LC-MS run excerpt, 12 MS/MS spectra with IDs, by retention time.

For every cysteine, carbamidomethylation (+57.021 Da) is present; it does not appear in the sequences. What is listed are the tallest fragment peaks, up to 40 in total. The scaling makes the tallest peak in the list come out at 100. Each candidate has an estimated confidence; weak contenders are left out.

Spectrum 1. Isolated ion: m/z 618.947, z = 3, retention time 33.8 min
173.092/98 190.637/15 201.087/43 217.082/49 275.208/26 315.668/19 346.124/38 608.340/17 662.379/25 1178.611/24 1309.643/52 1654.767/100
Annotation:
ion	m/z
y2	275.208
y6	662.379
y11	1178.611
y12	1309.643
y15	1654.767
b2	201.087
a2	173.092
internal-ES	217.082
internal-ESE	346.124
Best hit: AESEEMETSQAGSKDKK
P(correct): 0.90

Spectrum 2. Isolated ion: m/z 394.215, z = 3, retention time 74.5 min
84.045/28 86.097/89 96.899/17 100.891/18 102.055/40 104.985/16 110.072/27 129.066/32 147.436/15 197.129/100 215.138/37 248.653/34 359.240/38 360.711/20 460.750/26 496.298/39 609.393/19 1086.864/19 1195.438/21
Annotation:
ion	m/z
y3	359.240
y4	496.298
y4++	248.653
y5	609.393
y6-H2O++	360.711
y8-H2O++	460.750
a1	102.055
a2	215.138
Imm-E-H2O	84.045
Imm-L/I	86.097
Imm-H	110.072
Best hit: EIEAEIHALR
P(correct): 0.90

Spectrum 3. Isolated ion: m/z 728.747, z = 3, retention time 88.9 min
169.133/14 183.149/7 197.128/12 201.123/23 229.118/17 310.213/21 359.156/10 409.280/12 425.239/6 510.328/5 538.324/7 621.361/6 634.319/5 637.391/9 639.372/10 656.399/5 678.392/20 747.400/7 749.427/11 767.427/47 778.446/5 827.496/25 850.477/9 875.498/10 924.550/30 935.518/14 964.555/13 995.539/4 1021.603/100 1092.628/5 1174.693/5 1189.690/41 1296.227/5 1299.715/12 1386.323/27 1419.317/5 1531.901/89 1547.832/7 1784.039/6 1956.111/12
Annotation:
ion	m/z
y8	827.496
y9	924.550
y10	1021.603
y12	1189.690
y15	1547.832
y19	1956.111
b2	229.118
b4	425.239
b5	538.324
b6	637.391
b9	995.539
a2	201.123
a5	510.328
internal-PV-CO	169.133
internal-PV	197.128
internal-PVL	310.213
internal-TEQ	359.156
internal-PVLV	409.280
internal-PVLVTE	639.372
Best hit: VEPVLVTEQPAPPPEAAALKK
P(correct): 0.90

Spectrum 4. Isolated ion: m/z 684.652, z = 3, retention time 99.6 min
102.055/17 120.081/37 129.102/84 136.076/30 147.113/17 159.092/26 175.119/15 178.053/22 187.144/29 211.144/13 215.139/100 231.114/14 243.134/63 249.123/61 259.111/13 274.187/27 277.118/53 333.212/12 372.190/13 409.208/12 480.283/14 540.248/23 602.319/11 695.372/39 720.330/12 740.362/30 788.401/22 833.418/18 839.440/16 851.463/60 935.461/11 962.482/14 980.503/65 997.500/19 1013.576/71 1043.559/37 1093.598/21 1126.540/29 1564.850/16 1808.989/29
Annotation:
ion	m/z
y1	175.119
y2	274.187
y5	602.319
y6	788.401
y7	935.461
y3-NH3	372.190
a2	129.102
Imm-E	102.055
Imm-F	120.081
Imm-Y	136.076
Imm-W	159.092
Best hit: GVTGHEVCNYFWNVDVR
P(correct): 0.90
Likely also present: EFIEGVSQFSVK (2+, m/z 685.36): y1 147.113, b2 277.118, y3 333.212, y4 480.283, y6 695.372, y8 851.463, y9 980.503

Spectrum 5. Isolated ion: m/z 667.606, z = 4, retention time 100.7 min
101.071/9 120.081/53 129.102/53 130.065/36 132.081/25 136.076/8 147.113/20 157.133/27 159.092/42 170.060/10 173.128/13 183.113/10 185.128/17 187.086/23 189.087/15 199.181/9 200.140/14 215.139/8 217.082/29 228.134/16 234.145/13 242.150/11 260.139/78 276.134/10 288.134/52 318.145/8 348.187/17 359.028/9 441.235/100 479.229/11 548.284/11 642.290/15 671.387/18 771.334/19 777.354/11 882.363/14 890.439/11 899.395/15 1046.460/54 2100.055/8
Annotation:
ion	m/z
y1	147.113
y4	548.284
y6	777.354
y7	890.439
y17	2100.055
b2	185.128
b3	242.150
y1-H2O	129.102
a2	157.133
internal-AGV	228.134
Imm-Q	101.071
Imm-F	120.081
Imm-W	159.092
Best hit: LAGVINFQRPKDPNNLLNDWSQK
P(correct): 0.90
Likely also present: TWFQEYMNSK (2+, m/z 667.30): y2 234.145, b2 288.134, y3 348.187, y4 479.229, y5 642.290, y6 771.334, y7 899.395, y8 1046.460

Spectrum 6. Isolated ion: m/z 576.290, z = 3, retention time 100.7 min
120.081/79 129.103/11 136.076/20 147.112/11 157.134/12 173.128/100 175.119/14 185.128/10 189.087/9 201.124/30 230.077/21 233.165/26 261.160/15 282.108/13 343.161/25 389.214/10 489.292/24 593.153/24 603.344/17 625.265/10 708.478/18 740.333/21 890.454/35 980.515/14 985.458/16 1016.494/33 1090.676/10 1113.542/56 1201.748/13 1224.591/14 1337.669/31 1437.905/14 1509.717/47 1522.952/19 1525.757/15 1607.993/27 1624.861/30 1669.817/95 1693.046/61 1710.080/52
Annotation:
ion	m/z
y1	147.112
y3	489.292
y7	1016.494
y8	1113.542
b2	201.124
y1-H2O	129.103
y12-NH3	1509.717
a2	173.128
internal-IND	343.161
Best hit: SINDLAPPEWDWRK
P(correct): 0.90
Likely also present: DRSSFFVNGLTLGGQK (3+, m/z 575.97): y4 389.214, y6 603.344, b6 740.333, b11 1224.591

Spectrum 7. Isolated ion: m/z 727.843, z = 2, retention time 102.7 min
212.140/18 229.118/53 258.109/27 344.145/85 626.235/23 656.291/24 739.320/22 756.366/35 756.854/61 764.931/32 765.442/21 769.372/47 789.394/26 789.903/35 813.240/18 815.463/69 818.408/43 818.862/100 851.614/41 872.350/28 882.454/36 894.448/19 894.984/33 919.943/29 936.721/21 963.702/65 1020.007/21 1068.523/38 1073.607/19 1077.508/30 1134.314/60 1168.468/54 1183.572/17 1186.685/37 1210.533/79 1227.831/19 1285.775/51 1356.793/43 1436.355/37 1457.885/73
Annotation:
ion	m/z
y6	656.291
y7	769.372
y8	882.454
y9	1068.523
b3	258.109
Best hit: GAEEWILSGSYDK
P(correct): 0.90
Likely also present: HMDGGQIDGQEITATAVLAPWPRPPPR (4+, m/z 728.37): b6 626.235, b7 739.320, b11 1168.468, y10 1186.685, y12 1356.793

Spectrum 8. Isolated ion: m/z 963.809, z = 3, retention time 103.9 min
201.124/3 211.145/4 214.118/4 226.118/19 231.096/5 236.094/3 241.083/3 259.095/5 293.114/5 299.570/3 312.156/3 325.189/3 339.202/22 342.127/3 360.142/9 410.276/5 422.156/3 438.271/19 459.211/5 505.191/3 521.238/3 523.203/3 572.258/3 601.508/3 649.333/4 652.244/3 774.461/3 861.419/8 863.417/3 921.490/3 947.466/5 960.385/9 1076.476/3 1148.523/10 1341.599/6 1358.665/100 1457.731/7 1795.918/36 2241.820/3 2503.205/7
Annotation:
ion	m/z
y4	521.238
y5	649.333
y7	861.419
y10	1148.523
y12	1358.665
y13	1457.731
y16	1795.918
b2	201.124
b4	459.211
b3-H2O	312.156
b9-H2O	1076.476
internal-IP	211.145
internal-PQ	226.118
internal-TE	231.096
internal-EE-H2O	241.083
internal-EE	259.095
internal-EY	293.114
internal-IPQ	339.202
internal-TEE-H2O	342.127
internal-TEE	360.142
internal-EEY	422.156
internal-PQLV	438.271
internal-TEEY	523.203
Best hit: VTEEYEETIPQLVPIGETPDKENMK
P(correct): 0.90

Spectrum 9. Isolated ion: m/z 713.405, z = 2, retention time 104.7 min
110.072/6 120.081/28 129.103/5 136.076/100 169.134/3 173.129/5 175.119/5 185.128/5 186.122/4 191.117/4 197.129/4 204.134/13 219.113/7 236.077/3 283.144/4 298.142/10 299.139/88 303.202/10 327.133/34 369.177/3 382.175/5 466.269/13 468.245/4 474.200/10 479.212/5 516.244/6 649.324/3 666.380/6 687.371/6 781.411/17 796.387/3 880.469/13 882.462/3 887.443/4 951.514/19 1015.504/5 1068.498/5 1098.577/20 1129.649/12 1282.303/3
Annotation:
ion	m/z
y1	175.119
y6	687.371
y8	887.443
y9	1015.504
b2	185.128
Best hit: LALLQEAGLDVQR
P(correct): 0.90
Likely also present: YYFAVDTVYVGK (2+, m/z 712.86): y2 204.134, y3 303.202, b2 327.133, b3 474.200, y8 880.469, y10 1098.577

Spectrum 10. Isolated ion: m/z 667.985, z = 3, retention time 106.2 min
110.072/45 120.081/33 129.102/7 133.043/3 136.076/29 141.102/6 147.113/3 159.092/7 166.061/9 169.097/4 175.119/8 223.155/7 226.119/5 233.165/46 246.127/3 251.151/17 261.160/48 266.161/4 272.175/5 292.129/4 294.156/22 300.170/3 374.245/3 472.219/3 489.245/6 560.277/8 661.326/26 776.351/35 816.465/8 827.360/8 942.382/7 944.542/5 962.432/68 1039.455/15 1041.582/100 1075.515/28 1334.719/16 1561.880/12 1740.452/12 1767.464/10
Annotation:
ion	m/z
y1	175.119
y6	827.360
y7	942.382
y8	1039.455
b2	292.129
Imm-C(cam)	133.043
Imm-Y	136.076
Best hit: YQLNLPAYPDTECVYR
P(correct): 0.90
Likely also present: FLIWDTAGQER (2+, m/z 668.34): b2 261.160, b3 374.245, y4 489.245, y5 560.277, y6 661.326, y7 776.351, y8 962.432, y9 1075.515

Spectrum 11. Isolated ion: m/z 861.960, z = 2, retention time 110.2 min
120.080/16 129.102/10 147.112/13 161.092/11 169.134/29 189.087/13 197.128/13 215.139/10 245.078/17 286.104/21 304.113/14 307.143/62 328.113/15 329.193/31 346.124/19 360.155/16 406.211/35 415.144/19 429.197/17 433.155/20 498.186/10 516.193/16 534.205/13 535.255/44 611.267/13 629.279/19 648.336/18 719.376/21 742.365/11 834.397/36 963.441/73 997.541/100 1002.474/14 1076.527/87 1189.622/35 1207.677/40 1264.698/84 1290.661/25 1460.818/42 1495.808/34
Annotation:
ion	m/z
y3	329.193
y10	997.541
y12	1207.677
y13	1264.698
y15	1460.818
b3	360.155
Imm-F	120.080
Best hit: FDPVGPLPGSNSLLPGR
P(correct): 0.90
Likely also present: TSDETLLEDAIEVCK (2+, m/z 861.91): y1 147.112, b2 189.087, b3 304.113, y2 307.143, y3 406.211, b4 433.155, b5 534.205, y4 535.255, y5 648.336, y6 719.376, y7 834.397, y8 963.441, y9 1076.527, y11 1290.661

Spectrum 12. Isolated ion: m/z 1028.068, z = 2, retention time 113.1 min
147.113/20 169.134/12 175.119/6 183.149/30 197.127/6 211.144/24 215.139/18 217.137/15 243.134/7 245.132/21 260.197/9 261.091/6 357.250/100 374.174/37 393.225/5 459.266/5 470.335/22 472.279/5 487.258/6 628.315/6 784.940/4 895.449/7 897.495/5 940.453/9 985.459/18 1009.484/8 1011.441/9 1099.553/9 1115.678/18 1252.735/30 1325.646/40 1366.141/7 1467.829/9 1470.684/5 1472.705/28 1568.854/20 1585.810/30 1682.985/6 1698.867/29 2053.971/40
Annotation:
ion	m/z
y1	147.113
y2	260.197
y3	357.250
y4	470.335
y10	1115.678
y11	1252.735
y13	1467.829
y14	1568.854
y14++	784.940
b2	245.132
b3	374.174
b4	487.258
b8	940.453
b12	1325.646
b13	1472.705
b14	1585.810
b15	1698.867
y16-NH3++	897.495
b9-H2O	1009.484
a2	217.137
a4	459.266
internal-LP-CO	183.149
internal-IT-H2O	197.127
internal-LP	211.144
internal-IT	215.139
internal-EI	243.134
internal-ME	261.091
Best hit: LMEITSQHSLNAFLLPIK
P(correct): 0.99

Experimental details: Sample organism: Rattus norvegicus. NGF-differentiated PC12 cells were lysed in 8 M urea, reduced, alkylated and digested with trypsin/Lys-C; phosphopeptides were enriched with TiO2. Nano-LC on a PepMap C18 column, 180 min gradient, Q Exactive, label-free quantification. The enzyme used for digestion was trypsin. Measurements were performed with Q Exactive as the instrument.